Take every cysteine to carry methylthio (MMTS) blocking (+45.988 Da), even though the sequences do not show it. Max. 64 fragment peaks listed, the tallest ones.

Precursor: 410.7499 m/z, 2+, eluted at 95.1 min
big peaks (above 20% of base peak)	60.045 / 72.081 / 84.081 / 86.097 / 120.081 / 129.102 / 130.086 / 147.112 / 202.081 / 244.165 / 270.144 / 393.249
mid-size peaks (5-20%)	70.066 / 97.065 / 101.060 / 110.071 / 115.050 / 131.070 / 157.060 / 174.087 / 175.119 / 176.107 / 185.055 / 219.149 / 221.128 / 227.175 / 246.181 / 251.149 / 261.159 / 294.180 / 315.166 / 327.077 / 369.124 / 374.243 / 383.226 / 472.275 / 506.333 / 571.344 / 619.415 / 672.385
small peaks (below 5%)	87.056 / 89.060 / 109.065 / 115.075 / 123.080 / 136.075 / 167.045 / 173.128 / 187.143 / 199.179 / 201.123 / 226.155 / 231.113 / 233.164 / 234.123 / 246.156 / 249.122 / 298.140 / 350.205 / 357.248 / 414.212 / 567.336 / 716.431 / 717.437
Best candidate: SNLLFVK (probable, 95%)
Modified residues: none
Chemical formula: C39H65N9O10
Theoretical neutral mass: 819.4854 Da
Precursor mass error: -0.2 ppm
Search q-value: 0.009
Protein match: Ubiquitin carboxyl-terminal hydrolase 15 (UBP15, P50101)
Observed mass: 819.485 Da
Order taken from the database: S1-N2
Peaks accounted for:
| m/z | ion |
|---|---|
| 60.045 | a1 |
| 72.081 | immonium V |
| 84.081 | immonium K-17 |
| 86.097 | immonium L/I |
| 87.056 | immonium N |
| 120.081 | immonium F |
| 129.102 | y1-18 |
| 130.086 | y1-17 |
| 147.112 | y1 |
| 174.087 | a2 |
| 185.055 | b2-17 |
| 199.179 | internal-LL-28 |
| 202.081 | b2 |
| 227.175 | internal-LL |
| 233.164 | internal-LF-28 |
| 246.181 | y2 |
| 261.159 | internal-LF |
| 298.140 | b3-17 |
| 315.166 | b3 |
| 374.243 | internal-LLF |
| 393.249 | y3 |
| 506.333 | y4 |
| 619.415 | y5 |
| 716.431 | y6-17 |

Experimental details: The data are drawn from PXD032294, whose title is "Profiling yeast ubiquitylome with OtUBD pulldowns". The sample is from Saccharomyces cerevisiae. The sample: material: whole cell lysate, affinity pulldown eluate; medium: YPD; time: mid-exponential phase. Digestion enzyme: trypsin. Spectra from Q Exactive.